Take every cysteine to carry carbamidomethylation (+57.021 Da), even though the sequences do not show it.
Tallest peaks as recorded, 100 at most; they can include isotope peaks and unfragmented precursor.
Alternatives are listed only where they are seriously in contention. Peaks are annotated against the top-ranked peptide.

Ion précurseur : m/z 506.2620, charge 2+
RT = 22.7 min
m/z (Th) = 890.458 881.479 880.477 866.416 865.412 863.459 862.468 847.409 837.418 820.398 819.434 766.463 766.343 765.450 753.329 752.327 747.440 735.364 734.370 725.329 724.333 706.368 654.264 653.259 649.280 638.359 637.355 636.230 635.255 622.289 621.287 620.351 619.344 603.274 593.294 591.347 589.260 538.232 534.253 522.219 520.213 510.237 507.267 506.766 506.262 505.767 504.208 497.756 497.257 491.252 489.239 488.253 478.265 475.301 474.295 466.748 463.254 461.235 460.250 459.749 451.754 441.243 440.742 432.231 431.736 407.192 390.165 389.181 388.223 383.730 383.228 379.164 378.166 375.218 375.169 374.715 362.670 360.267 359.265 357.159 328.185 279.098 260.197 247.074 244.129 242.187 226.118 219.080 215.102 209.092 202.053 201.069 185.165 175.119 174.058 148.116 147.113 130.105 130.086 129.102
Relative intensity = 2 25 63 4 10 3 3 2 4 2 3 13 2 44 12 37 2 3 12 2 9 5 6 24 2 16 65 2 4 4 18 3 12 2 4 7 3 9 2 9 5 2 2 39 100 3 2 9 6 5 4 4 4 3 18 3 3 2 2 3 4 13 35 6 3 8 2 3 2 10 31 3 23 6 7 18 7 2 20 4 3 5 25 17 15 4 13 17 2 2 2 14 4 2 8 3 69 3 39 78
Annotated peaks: 506.26 (p^2), 129.10 (y1-H2O), 147.11 (y1), 637.36 (y5), 880.48 (y7), 765.45 (y6), 506.77 (p^2 iso1), 130.09 (y1-NH3), 752.33 (b6), 440.74 (y7^2), 383.23 (y6^2), 881.48 (y7 iso1), 260.20 (y2), 653.26 (b5), 378.17 (int. YDV), 359.27 (y3), 374.72 (y6-NH3^2), 474.30 (y4), 219.08 (a2), 247.07 (b2), 638.36 (y5 iso1), 244.13 (int. DK), 441.24 (y7^2 iso1), 753.33 (b6 iso1), 619.34 (y5-H2O), 383.73 (y6^2 iso1), 865.41 (b7), 522.22 (int. DKYD), 724.33 (a6), 538.23 (b4), 407.19 (int. DKY), 375.17 (b3), 497.26 (p-H2O^2), 654.26 (b5 iso1), 375.22 (y6-NH3^2 iso1), 432.23 (y7-NH3^2), 279.10 (int. YD), 491.25 (int. YDVI), 635.26 (b5-H2O), 837.42 (a7), 242.19 (y2-H2O), 866.42 (b7 iso1), 357.16 (b3-H2O), 431.74 (y7-H2O^2), 862.47 (y7-H2O), 130.11 (y1-H2O iso1), 620.35 (y5-H2O iso1), 475.30 (y4 iso1), 328.19 (int. DVI), 148.12 (y1 iso1), 215.10 (int. DV), 510.24 (a4), 747.44 (y6-H2O), 360.27 (y3 iso1), 847.41 (b7-H2O), 636.23 (b5-NH3), 507.27 (p^2 iso2)
Sequence: MDKYDVIK
Conf.: 99%
Formula: C45H74N10O14S
Theoretical neutral mass: 1010.5107 Da
Precursor mass error: -1.2 ppm
Precursor neutral mass: 1010.509 Da

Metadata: Sample conditions: run type: standard. Method used for fragmentation: HCD. These are synthetic peptides, not a digest.